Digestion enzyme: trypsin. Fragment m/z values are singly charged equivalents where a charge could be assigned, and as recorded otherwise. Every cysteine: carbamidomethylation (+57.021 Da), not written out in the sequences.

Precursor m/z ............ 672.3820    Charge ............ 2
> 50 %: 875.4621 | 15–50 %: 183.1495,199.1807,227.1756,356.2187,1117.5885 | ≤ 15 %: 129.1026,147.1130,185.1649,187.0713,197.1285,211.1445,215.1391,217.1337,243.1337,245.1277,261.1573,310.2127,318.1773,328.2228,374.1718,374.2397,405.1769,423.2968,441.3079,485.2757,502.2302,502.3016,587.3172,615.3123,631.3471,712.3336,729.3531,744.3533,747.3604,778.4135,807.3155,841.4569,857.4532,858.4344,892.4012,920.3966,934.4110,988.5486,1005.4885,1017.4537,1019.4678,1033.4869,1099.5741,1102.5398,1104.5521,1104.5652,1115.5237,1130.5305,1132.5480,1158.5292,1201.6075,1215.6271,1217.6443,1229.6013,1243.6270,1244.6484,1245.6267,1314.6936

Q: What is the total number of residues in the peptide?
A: 11 residues.

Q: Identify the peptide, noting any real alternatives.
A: LIEIPFEQLNK [confident]

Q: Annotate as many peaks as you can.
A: 129.1026 -> y1-H2O; 147.1130 -> y1; 183.1495 -> internal IP-CO; 199.1807 -> a2; 211.1445 -> internal IP; 215.1391 -> internal IE-CO; 217.1337 -> internal PF-CO; 227.1756 -> b2; 243.1337 -> internal IE; 245.1277 -> internal PF; 261.1573 -> y2; 328.2228 -> a3; 356.2187 -> b3; 374.1718 -> internal PFE; 374.2397 -> y3; 405.1769 -> internal FEQ; 485.2757 -> y4-NH3; 502.2302 -> internal PFEQ; 502.3016 -> y4; 615.3123 -> internal PFEQL; 631.3471 -> y5; 729.3531 -> internal PFEQLN; 778.4135 -> y6; 857.4532 -> y7-H2O; 858.4344 -> y7-NH3; 875.4621 -> y7; 988.5486 -> y8; 1099.5741 -> y9-H2O; 1117.5885 -> y9

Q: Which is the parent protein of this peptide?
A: Adipocyte plasma membrane-associated protein-like (LOC113504763, A0A7E5WQS1, Trichoplusia ni), residues 325 to 335 (not unique: other genes encoding it, 1).

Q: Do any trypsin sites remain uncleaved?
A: Zero missed sites.

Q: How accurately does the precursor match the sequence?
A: The error is -0.2 ppm, given a calculated m/z of 672.3821.

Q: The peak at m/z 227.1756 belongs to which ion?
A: Assignment for m/z 227.1756: b2, i.e. the first 2 residues (LI), charge 1+.